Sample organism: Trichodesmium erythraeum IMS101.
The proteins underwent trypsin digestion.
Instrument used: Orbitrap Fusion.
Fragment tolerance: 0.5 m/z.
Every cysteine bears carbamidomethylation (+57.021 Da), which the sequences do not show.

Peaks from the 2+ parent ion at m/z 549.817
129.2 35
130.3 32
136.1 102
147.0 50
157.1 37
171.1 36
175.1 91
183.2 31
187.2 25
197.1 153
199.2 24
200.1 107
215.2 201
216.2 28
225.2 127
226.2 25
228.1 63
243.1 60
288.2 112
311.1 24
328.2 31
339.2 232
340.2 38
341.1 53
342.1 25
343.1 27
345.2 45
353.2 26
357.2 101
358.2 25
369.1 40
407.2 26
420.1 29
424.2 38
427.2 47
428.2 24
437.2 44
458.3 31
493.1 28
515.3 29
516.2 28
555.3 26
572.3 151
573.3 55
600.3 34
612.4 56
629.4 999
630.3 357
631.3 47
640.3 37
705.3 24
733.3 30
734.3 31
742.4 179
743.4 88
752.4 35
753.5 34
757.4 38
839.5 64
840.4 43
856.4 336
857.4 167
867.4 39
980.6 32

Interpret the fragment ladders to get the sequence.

Precursor m/z 549.817, charge 2+, neutral mass 1097.619 Da.

Beginning at water plus a proton (19.018), read the y ions from the C-terminus:
y1 175.1: +156.1 = R
y2 288.2: +113.1 = L/I
y3 345.2: +57.0 = G
y4 458.3: +113.1 = L/I
y5 515.3: +57.0 = G
y6 572.3: +57.0 = G
y7 629.4: +57.1 = G
y8 742.4: +113.0 = L/I
y9 856.4: +114.0 = N
What remains between the final y ion and the whole peptide (MH+)? 242.2 = a gap, perhaps E + L/I, or K/Q + N

In the b series, reading runs from the N-terminus and begins at a proton (1.007):
b2 243.1: +242.1 = a gap, perhaps E + L/I, or K/Q + N
b3 357.2: +114.1 = N

Sequence with mass gaps: [242.1 Da]NLGGGLGLR. Any L could be I.

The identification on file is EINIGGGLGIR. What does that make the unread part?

242.1: EI, 242.127 by calculation
The whole peptide comes to 1097.619 Da, against 1097.619 measured.

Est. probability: 0.99
Matched peaks:
157.1 → y1-H2O
175.1 → y1
215.2 → a2
225.2 → b2-H2O
243.1 → b2
288.2 → y2
328.2 → y3-NH3
339.2 → b3-H2O
345.2 → y3
357.2 → b3
358.2 → b3+i
458.3 → y4
515.3 → y5
555.3 → y6-NH3
572.3 → y6
573.3 → y6+i
612.4 → y7-NH3
629.4 → y7
630.3 → y7+i
742.4 → y8
743.4 → y8+i
839.5 → y9-NH3
840.4 → y9-NH3+i
856.4 → y9
857.4 → y9+i